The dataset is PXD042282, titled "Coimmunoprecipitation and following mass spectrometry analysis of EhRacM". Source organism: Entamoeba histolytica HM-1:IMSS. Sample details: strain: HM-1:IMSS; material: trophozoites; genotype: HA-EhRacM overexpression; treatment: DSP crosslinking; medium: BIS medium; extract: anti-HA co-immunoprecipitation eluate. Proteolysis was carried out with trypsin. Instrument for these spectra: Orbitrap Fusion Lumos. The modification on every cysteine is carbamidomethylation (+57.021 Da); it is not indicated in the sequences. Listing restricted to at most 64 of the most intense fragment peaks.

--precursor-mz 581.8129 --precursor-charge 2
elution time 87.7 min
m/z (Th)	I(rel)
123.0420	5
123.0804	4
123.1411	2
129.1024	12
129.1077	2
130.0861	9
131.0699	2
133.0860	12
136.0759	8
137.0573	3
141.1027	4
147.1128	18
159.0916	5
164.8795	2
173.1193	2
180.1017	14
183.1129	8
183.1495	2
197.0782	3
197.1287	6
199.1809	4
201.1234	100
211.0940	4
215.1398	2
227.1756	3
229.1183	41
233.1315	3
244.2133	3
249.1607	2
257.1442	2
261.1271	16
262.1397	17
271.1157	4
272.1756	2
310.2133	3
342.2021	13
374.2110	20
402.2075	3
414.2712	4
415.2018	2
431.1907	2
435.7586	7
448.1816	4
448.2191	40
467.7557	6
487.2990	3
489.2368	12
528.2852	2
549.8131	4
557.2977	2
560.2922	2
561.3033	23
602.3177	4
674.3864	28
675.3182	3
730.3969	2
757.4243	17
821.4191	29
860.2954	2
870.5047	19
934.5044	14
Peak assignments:
ion	m/z
y1	147.1128
y2	262.1397
y3	448.2191
y4	561.3033
y5	674.3864
y6	821.4191
y7	934.5044
y7(2+)	467.7557
b2	229.1183
b3	342.2021
b4	489.2368
b5	602.3177
y1-H2O	129.1024
y1-NH3	130.0861
y3-NH3	431.1907
y6-CH4SO	757.4243
y6-H2O(2+)	402.2075
y7-CH4SO	870.5047
y7-CH4SO(2+)	435.7586
a2	201.1234
precursor-CH4SO(2+)	549.8131
int LL-CO	199.1809
int LL	227.1756
int LM(ox)-CO	233.1315
int LM(ox)	261.1271
int LLM(ox)	374.2110
int LIWD	528.2852
int M(ox)LIW	560.2922
imm. W	159.0916
Proposed sequence: DLLM(ox)LIWDK
Match probability: 99%
Modified residues: oxidation on M4; Monoisotopic mass: 1161.6104 Da; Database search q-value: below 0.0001; Protein's organism: Entamoeba histolytica; Order not fixed by the main ion series: D1-L2